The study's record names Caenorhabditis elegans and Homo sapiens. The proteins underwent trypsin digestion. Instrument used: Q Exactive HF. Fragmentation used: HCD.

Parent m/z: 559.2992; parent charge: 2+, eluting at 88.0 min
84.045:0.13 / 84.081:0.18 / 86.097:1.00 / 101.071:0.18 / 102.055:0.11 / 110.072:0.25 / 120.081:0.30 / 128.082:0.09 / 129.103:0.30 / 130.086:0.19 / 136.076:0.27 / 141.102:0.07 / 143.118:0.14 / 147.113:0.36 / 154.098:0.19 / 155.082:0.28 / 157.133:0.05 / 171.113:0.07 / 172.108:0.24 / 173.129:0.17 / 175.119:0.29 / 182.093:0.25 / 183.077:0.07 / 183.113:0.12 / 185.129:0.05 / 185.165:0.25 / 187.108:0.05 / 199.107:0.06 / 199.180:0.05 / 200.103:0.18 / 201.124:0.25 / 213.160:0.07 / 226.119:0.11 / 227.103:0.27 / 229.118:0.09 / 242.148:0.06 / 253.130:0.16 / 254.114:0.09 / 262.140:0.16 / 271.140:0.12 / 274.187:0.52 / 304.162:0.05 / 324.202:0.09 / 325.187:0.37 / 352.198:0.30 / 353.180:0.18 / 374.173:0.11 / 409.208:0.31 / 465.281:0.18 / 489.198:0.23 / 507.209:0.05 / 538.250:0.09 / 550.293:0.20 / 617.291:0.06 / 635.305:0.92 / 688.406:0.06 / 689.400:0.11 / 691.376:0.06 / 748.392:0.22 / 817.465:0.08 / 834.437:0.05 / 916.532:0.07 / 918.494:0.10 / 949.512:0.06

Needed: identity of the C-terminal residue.
That is lysine (K).

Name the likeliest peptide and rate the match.
QAAVIPEFDK, 0.99

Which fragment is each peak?
86.097: imm(L/I), 635.305: y5, 147.113: y1, 409.208: y3, 120.081: imm(F), 129.103: y1-H2O, 352.198: b4-H2O, 227.103: internal-PE, 185.165: internal-VI-CO, 182.093: b2-H2O, 172.108: a2, 489.198: internal-PEFD, 748.392: y6, 550.293: parent-H2O^2+, 130.086: y1-NH3, 101.071: a1, 200.103: b2, 84.081: imm(K-NH3), 465.281: b5-H2O, 353.180: b4-NH3, 262.140: y2, 253.130: b3-H2O, 143.118: internal-AV-CO, 84.045: imm(E-H2O), 271.140: b3, 102.055: imm(E), 374.173: internal-PEF, 918.494: y8, 254.114: b3-NH3, 538.250: y4, 171.113: internal-AV, 213.160: internal-VI, 183.077: b2-NH3, 617.291: y5-H2O, 199.107: internal-PE-CO, 691.376: b7-H2O, 242.148: internal-AAV

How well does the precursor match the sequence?
Theory gives m/z 559.2980; the error is then +2.1 ppm.

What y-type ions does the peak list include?
y1, y2, y3, y4, y5, y6 and y8.

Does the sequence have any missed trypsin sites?
No missed sites.